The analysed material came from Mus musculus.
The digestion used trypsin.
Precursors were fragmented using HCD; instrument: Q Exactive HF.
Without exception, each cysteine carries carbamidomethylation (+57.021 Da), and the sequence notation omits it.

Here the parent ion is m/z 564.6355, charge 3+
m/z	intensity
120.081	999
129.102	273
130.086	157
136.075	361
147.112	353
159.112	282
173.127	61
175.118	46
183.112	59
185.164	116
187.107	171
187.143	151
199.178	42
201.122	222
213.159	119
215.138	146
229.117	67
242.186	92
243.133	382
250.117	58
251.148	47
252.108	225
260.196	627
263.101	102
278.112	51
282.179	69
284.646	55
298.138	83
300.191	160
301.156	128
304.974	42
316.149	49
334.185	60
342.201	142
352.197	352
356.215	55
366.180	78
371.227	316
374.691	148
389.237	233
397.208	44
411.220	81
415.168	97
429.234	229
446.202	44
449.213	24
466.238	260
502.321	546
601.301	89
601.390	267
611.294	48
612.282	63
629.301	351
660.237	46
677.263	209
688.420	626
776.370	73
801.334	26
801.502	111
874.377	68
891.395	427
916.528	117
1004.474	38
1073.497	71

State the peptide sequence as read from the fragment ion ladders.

The precursor at m/z 564.6355 with charge 3+ has a neutral mass of 1690.885 Da.

Take water plus a proton (19.018) as the start and read the y series from the C-terminus:
y1 147.112: +128.094 = K
y2 260.196: +113.084 = L/I
y3 389.237: +129.041 = E
y4 502.321: +113.084 = L/I
y5 601.390: +99.069 = V
y6 688.420: +87.030 = S
y7 801.502: +113.082 = L/I
y8 916.528: +115.026 = D
How far from the last y ion to MH+? 775.36 = an unread stretch

For the b series, read from the N-terminus and start from a proton (1.007):
b2 215.138: +214.131 = a gap that may be L/I + T (this step gives no order)
b3 352.197: +137.059 = H
b4 466.238: +114.041 = N
b5 629.301: +163.063 = Y
b6 776.370: +147.069 = F
b7 891.395: +115.025 = D
b8 1004.474: +113.079 = L/I

Combined: {214.131}HNYFDLSVLELK. These steps give only the mass of each gap. L is written for L/I.

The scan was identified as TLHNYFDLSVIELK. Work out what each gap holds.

214.131 = TL (calculated 214.132)
The whole peptide comes to 1690.893 Da, against 1690.885 measured.

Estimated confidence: 0.99
Assigned peaks:
- imm. F, 120.081
- y1-H2O, 129.102
- y1-NH3, 130.086
- imm. Y, 136.075
- y1, 147.112
- internal SV-CO, 159.112
- internal LS-CO, 173.127
- internal LS-H2O, 183.112
- internal VI-CO, 185.164
- internal SV, 187.107
- a2, 187.143
- internal LS, 201.122
- internal VI, 213.159
- b2, 215.138
- internal DL, 229.117
- y2-H2O, 242.186
- internal IE, 243.133
- internal NY-CO, 250.117
- internal LH, 251.148
- internal HN, 252.108
- y2, 260.196
- internal FD, 263.101
- internal NY, 278.112
- internal LSV-H2O, 282.179
- internal DLS-H2O, 298.138
- internal LSV, 300.191
- internal DLS, 316.149
- b3-H2O, 334.185
- internal VIE, 342.201
- b3, 352.197
- internal IEL, 356.215
- y3-H2O, 371.227
- y3, 389.237
- internal HNY, 415.168
- internal SVIE, 429.234
- b7++, 446.202
- b4-NH3, 449.213
- b4, 466.238
- y4, 502.321
- y5, 601.390
- b5-H2O, 611.294
- b5, 629.301
- y6, 688.420
- b6, 776.370
- y7, 801.502
- b7, 891.395
- y8, 916.528
- b8, 1004.474
- b9-H2O, 1073.497